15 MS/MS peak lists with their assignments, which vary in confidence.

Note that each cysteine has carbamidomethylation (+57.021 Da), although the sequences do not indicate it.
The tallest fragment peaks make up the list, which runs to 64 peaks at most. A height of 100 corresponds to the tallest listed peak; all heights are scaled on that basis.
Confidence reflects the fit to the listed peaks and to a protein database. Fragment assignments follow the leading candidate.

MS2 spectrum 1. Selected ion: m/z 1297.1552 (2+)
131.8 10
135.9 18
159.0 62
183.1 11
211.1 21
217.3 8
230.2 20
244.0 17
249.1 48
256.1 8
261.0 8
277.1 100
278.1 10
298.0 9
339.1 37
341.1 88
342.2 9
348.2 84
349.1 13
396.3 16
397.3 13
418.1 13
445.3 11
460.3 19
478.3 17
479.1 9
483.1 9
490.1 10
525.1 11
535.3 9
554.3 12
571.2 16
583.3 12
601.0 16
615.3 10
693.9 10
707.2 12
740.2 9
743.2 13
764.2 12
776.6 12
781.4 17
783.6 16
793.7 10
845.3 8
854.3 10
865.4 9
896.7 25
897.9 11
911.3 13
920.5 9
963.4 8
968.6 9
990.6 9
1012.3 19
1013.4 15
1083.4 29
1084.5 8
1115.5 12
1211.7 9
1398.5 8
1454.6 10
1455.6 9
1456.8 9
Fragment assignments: -
Top candidate: unidentified

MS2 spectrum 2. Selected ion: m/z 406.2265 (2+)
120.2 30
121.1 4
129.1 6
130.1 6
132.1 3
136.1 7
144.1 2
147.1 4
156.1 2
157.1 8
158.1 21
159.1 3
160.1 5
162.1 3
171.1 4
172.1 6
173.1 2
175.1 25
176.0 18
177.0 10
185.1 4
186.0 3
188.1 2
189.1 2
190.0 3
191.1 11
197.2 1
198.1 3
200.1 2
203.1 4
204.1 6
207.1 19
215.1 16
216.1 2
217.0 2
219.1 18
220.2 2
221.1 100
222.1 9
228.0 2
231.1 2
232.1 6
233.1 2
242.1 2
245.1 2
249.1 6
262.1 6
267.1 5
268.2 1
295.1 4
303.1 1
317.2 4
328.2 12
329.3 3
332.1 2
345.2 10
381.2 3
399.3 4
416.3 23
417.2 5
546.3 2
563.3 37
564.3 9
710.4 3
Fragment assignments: {"120.2": "imm. F", "157.1": "y1-H2O", "158.1": "y1-NH3", "175.1": "y1", "215.1": "y2-NH3", "221.1": "a2", "232.1": "y2", "249.1": "b2", "328.2": "y3-NH3", "345.2": "y3", "399.3": "y4-NH3", "416.3": "y4", "417.2": "y4 iso1", "546.3": "y5-NH3", "563.3": "y5", "564.3": "y5 iso1", "710.4": "y6"}
Top candidate: TFFALGR
Match confidence: 0.95
Theoretical neutral mass: 810.4388 Da | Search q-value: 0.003 | Order taken from the database: none

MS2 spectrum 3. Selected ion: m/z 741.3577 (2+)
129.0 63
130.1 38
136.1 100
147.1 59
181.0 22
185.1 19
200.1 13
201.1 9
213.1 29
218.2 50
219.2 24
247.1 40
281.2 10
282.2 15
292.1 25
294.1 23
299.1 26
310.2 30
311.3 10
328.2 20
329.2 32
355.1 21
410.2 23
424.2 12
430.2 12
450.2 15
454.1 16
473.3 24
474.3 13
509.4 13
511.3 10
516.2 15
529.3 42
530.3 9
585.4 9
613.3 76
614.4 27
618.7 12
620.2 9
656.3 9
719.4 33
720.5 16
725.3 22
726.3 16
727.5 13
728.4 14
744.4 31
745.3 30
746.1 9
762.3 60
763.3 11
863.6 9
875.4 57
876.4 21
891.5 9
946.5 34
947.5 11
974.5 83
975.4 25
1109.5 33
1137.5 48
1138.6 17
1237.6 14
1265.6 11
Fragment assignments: -
Top candidate: none found

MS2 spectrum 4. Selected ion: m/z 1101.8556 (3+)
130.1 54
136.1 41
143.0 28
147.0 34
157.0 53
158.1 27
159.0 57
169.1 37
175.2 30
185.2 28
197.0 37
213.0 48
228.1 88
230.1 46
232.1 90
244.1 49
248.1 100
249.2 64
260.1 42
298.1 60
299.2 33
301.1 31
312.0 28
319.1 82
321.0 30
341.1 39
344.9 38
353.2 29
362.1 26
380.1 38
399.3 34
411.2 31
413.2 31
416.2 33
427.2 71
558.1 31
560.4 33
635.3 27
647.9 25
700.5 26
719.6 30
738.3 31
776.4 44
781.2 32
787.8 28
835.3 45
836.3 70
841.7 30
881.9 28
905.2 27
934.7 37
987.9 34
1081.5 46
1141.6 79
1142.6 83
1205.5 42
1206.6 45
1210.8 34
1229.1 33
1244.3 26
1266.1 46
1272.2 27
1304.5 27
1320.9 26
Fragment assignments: -
Top candidate: unassigned

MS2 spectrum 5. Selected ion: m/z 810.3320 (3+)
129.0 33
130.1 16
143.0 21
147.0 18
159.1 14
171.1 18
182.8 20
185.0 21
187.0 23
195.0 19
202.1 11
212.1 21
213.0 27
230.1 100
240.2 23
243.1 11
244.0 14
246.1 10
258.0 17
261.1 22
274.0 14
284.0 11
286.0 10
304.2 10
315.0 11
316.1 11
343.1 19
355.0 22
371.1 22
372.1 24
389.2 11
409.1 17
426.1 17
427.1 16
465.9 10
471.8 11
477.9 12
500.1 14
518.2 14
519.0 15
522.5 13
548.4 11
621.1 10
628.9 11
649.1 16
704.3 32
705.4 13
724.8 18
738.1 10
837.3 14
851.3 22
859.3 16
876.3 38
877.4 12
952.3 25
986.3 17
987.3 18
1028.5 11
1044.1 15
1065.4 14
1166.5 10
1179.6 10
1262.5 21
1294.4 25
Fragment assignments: -
Top candidate: unidentified

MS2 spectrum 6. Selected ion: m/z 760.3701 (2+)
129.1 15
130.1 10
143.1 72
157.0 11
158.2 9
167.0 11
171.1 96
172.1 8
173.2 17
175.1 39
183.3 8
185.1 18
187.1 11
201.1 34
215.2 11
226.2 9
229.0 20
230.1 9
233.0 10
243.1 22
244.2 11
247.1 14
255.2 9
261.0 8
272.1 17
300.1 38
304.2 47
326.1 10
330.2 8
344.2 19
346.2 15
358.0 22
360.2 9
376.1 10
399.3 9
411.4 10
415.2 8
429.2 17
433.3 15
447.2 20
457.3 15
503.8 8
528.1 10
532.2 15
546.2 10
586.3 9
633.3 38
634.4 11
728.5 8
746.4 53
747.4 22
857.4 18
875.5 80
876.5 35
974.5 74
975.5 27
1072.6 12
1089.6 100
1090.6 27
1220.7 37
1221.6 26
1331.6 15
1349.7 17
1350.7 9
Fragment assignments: -
Top candidate: none found

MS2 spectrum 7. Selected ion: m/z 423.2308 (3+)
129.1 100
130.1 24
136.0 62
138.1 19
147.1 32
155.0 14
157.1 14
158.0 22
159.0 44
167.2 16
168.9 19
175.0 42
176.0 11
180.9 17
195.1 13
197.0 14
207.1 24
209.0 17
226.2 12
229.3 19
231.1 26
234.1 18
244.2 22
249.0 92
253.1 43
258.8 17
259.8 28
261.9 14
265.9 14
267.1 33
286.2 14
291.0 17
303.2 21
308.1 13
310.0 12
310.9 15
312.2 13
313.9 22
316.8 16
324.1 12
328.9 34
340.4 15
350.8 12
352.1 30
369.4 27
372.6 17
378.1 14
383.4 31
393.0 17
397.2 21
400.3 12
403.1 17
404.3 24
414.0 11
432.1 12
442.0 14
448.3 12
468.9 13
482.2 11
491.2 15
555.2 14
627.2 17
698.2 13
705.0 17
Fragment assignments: {"175.0": "y1", "340.4": "b7++", "352.1": "y5++", "400.3": "y6++"}
Top candidate: KEGGPPLEERR
Match confidence: 0.35

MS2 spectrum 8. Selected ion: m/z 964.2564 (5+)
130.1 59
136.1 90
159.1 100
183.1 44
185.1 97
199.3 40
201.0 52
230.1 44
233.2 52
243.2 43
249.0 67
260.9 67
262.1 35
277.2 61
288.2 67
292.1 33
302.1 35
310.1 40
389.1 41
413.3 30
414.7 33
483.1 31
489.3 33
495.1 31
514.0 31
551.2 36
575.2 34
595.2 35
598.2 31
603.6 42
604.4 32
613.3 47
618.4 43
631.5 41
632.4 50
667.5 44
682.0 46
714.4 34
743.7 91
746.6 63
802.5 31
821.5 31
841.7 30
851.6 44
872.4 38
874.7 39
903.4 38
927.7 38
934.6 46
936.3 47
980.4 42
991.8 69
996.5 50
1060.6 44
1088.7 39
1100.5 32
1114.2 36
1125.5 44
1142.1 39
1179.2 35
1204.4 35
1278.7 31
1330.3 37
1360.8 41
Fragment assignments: -
Top candidate: no peptide assigned

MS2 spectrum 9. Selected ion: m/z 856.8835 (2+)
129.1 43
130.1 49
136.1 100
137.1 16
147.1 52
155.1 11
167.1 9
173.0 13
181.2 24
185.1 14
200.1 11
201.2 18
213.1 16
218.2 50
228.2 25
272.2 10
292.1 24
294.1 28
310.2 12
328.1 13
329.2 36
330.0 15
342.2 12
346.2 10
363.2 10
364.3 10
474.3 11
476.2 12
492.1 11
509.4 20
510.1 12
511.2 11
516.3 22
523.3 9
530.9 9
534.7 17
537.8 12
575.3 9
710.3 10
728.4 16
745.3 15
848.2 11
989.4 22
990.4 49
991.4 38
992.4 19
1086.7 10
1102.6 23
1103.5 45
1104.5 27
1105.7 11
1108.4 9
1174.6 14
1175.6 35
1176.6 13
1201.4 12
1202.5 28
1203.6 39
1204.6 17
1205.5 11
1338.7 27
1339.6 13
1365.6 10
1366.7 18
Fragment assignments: -
Top candidate: no confident match

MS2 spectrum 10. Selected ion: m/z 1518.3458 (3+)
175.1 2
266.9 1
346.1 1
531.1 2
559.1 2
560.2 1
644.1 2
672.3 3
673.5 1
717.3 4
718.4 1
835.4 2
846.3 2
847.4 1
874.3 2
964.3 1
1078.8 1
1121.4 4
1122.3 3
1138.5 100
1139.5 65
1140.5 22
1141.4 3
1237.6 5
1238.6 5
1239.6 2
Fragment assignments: -
Top candidate: no reliable match

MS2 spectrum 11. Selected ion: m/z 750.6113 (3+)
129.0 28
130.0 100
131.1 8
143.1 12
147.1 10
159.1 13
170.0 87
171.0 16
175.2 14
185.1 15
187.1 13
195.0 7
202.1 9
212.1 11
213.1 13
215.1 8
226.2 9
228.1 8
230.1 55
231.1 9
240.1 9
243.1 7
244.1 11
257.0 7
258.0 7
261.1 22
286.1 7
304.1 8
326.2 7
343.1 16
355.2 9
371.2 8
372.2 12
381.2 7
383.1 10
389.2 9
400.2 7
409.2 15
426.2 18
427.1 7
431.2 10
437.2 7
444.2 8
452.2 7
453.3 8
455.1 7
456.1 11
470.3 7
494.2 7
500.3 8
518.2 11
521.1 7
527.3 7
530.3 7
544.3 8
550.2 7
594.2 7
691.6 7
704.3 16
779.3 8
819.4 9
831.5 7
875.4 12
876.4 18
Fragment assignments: -
Top candidate: unassigned

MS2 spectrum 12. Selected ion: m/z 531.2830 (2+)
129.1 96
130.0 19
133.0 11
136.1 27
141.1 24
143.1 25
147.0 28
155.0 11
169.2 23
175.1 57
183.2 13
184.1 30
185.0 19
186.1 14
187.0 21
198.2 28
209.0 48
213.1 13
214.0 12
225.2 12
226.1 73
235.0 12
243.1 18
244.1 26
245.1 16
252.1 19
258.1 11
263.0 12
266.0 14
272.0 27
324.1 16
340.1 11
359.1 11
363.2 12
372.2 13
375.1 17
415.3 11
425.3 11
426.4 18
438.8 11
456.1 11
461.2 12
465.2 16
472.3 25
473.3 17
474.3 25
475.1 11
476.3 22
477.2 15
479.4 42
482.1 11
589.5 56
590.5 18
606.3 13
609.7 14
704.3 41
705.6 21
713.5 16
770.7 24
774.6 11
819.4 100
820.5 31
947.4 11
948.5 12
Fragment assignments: {"175.1": "y1", "225.2": "b2-H2O", "226.1": "b2-NH3", "243.1": "b2", "340.1": "b3-H2O", "375.1": "y3", "474.3": "y8++", "476.3": "y4", "589.5": "y5", "590.5": "y5 iso1", "704.3": "y6", "819.4": "y7", "820.5": "y7 iso1", "947.4": "y8"}
Top candidate: NKDDLTLSR
Match confidence: 0.98
Theoretical neutral mass: 1060.5513 Da | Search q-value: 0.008 | Order taken from the database: L7-S8

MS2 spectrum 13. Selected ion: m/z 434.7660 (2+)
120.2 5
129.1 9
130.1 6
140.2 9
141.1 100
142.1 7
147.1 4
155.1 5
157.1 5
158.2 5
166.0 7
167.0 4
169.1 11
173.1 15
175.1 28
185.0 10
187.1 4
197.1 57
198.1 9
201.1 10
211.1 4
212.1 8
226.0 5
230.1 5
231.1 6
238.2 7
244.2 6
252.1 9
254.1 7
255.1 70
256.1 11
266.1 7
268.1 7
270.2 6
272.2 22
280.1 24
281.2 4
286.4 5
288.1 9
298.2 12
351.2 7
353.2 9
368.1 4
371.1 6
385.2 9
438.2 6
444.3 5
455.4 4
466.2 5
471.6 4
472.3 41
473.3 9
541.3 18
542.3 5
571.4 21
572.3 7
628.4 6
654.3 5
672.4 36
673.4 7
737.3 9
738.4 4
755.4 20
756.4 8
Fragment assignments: {"157.1": "y1-H2O", "158.2": "y1-NH3", "173.1": "a2", "175.1": "y1", "201.1": "b2", "255.1": "y2-NH3", "270.2": "a3", "272.2": "y2", "280.1": "b3-H2O", "298.2": "b3", "472.3": "y4", "473.3": "y4 iso1", "571.4": "y5", "572.3": "y5 iso1", "755.4": "y7", "756.4": "y7 iso1"}
Top candidate: LSPVISPR
Match confidence: 0.75

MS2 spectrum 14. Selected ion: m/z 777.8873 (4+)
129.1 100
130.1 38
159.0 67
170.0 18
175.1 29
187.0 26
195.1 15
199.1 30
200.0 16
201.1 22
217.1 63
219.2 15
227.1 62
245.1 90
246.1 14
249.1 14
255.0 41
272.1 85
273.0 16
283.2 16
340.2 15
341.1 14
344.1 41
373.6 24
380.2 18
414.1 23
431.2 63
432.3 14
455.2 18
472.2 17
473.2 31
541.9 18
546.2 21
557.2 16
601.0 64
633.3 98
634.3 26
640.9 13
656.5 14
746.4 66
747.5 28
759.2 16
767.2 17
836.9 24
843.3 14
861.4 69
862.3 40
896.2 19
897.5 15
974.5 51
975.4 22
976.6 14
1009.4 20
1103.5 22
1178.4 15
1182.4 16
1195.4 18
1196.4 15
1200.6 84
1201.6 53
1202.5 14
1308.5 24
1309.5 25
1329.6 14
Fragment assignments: {"159.0": "imm. W", "175.1": "y1", "272.1": "a2", "340.2": "b6++", "414.1": "b3", "431.2": "y3", "432.3": "y3 iso1", "546.2": "y4", "601.0": "y10++ or y15+++", "633.3": "y5", "634.3": "y5 iso1", "746.4": "y6", "747.5": "y6 iso1", "767.2": "b13++", "836.9": "y14++", "861.4": "y7", "862.3": "y7 iso1", "974.5": "y8", "975.4": "y8 iso1", "1103.5": "y9", "1178.4": "b10-NH3", "1195.4": "b10", "1196.4": "b10 iso1", "1200.6": "y10", "1201.6": "y10 iso1", "1308.5": "b11", "1329.6": "y11"}
Top candidate: WINAGHEEEELKPFVEPELDISDQKR
Match confidence: 0.99
Theoretical neutral mass: 3107.5200 Da | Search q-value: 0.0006 | Order taken from the database: W1-N3, A4-H6, F14-V15, Q24-K25

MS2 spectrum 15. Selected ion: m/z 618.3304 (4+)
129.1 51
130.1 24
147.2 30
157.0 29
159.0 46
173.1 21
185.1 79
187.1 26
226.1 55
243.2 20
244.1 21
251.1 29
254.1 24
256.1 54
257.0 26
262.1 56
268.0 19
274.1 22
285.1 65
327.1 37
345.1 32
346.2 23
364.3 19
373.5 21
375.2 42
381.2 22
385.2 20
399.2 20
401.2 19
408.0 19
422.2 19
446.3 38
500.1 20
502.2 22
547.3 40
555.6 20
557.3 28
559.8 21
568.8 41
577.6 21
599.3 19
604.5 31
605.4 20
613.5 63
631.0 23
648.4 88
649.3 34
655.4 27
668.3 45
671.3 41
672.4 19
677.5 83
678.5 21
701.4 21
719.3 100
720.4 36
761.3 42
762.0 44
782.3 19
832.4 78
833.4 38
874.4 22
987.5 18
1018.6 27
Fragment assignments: {"129.1": "y1-H2O", "147.2": "y1", "262.1": "y2", "285.1": "b2", "375.2": "y3", "381.2": "b3-H2O", "399.2": "b3", "446.3": "y4", "500.1": "b4", "547.3": "y5", "557.3": "b5", "604.5": "b12-H2O++", "613.5": "b12++", "648.4": "y6", "649.3": "y6 iso1", "677.5": "b14++", "719.3": "y7", "720.4": "y7 iso1", "782.3": "b7", "832.4": "y8", "833.4": "y8 iso1", "1018.6": "y10"}
Top candidate: HFNTGPKPSSTAAGVSVIATTALDK
Match confidence: 0.99
Theoretical neutral mass: 2469.2864 Da | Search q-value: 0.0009 | Order taken from the database: H1-F2, P6-K7, P8-A12, A13-G14, S16-V17

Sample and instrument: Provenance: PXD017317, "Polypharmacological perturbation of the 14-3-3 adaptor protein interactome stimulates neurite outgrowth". The sample was obtained from Rattus norvegicus. Digestion: trypsin. Data acquired on Orbitrap Fusion. Fragment masses are of low resolution, good to about 0.5 m/z.